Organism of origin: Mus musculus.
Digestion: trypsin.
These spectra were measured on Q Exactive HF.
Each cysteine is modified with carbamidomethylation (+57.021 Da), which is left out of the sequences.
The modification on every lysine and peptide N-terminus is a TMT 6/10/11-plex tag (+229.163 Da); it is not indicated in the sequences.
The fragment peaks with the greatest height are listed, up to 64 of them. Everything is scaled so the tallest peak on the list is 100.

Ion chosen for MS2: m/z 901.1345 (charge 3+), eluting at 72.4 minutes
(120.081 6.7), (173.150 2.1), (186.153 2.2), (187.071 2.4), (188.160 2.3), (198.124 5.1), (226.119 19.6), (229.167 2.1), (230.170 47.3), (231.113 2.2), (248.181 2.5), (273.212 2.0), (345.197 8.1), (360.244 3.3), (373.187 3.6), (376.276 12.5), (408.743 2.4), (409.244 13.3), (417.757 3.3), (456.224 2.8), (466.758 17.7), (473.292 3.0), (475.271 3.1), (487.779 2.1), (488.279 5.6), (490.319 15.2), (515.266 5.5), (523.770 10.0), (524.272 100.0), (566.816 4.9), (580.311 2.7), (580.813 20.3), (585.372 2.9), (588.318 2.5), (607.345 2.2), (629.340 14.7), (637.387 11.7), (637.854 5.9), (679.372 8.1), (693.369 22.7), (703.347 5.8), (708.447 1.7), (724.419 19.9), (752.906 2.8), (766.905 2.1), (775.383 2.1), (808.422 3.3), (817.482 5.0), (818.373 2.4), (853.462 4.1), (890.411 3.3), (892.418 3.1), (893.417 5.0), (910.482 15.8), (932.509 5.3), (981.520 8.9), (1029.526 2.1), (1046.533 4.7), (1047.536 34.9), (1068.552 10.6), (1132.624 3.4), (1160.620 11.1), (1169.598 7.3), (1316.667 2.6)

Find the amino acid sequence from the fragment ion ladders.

The precursor m/z of 901.1345 at charge 3+ translates to a neutral mass of 2700.382 Da.

For the y series, read from the C-terminus and start from water plus a proton (19.018):
y1 376.276: +357.258 = K(+229.16)
y2 490.319: +114.043 = N
y3 637.387: +147.068 = F
y4 724.419: +87.032 = S
y5 853.462: +129.043 = E
y6 910.482: +57.020 = G
y7 981.520: +71.038 = A
y8 1068.552: +87.032 = S
y9 1169.598: +101.046 = T
y10 1316.667: +147.069 = F
Whole peptide (MH+) minus the last y ion: 1384.72 = residues not identified by this step

We read the b series from the N-terminus, starting from a proton (1.007):
b1 345.197: +344.190 = D with the terminal +229.16
b3 817.482: +472.285 = perhaps D + K(+229.16) (order unknown)
b4 932.509: +115.027 = D
b5 1047.536: +115.027 = D
b6 1160.620: +113.084 = L/I

From b 1160.620, y 1316.667 and the neutral mass: 225.11 = perhaps P + Q (order unknown)

These steps get as far as D{472.285}DDL{225.11}FTSAGESFNK, leaving the gaps open. I and L are not distinguished.

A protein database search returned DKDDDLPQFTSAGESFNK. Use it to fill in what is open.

K(tmt)D accounts for the 472.285 gap (calc. 472.285).
PQ accounts for the 225.11 gap (calc. 225.111).
Whole peptide: calculated 2700.385 Da, measured 2700.382.

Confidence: near certain, 99%
Assignments: Imm-F at 120.081, int(GE) at 187.071, int(PQ-CO) at 198.124, int(PQ) at 226.119, intact tag at 230.170, b1 at 345.197, int(PQF) at 373.187, y1 at 376.276, b3²⁺ at 409.244, b4²⁺ at 466.758, y2-NH3 at 473.292, y2 at 490.319, b5-H2O²⁺ at 515.266, b5²⁺ at 524.272, b6²⁺ at 580.813, int(KDD) at 588.318, b7²⁺ at 629.340, y3 at 637.387, b8²⁺ at 693.369, int(KDDD) at 703.347, y4 at 724.419, b9²⁺ at 766.905, b10-H2O²⁺ at 808.422, b3 at 817.482, y5 at 853.462, y6 at 910.482, b4 at 932.509, y7 at 981.520, b5-H2O at 1029.526, b5 at 1047.536, y8 at 1068.552, a6 at 1132.624, b6 at 1160.620, y9 at 1169.598, y10 at 1316.667